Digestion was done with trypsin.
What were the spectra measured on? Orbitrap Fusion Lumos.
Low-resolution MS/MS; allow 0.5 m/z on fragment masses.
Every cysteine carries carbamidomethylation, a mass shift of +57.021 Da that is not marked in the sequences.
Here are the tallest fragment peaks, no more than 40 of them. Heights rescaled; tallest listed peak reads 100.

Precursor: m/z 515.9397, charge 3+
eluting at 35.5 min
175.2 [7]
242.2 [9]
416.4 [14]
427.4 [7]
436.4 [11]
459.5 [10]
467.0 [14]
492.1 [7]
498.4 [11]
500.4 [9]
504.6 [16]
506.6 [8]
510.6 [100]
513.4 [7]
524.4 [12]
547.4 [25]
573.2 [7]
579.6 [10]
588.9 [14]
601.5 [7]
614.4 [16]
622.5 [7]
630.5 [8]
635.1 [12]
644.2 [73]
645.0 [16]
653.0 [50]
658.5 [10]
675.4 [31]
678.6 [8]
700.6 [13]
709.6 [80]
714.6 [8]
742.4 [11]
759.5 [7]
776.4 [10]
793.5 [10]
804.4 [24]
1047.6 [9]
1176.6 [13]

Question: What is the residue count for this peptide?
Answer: 12 amino acid residues.

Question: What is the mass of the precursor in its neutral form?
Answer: Take the m/z, subtract 1.00728, multiply what remains by 3, and you get 1544.797 Da.

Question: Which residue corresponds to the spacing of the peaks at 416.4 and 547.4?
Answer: The gap is 131.0, which matches methionine (M), residue mass 131.0.

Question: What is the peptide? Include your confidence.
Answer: KLQEDKEQMQLR (confidence 99%)

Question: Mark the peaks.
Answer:
y1: 175.2
y3: 416.4
y4: 547.4
y5: 675.4
y6: 804.4
y7 2+: 467.0
y8: 1047.6
y8 2+: 524.4
y9: 1176.6
y9 2+: 588.9
y10 2+: 653.0
y11 2+: 709.6
b2: 242.2
b5: 614.4
b6: 742.4
b7 2+: 436.4
b8 2+: 500.4
y10-H2O 2+: 644.2
y11-H2O 2+: 700.6
b7-H2O 2+: 427.4

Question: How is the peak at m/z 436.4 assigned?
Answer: m/z 436.4 represents b7 2+, namely the first 7 residues (KLQEDKE), charge 2+.

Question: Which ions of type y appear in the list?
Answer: y1, y3, y4, y5, y6, y7, y8, y9, y10 and y11.

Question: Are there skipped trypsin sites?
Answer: Yes; the enzyme missed 2, after K1 and K6.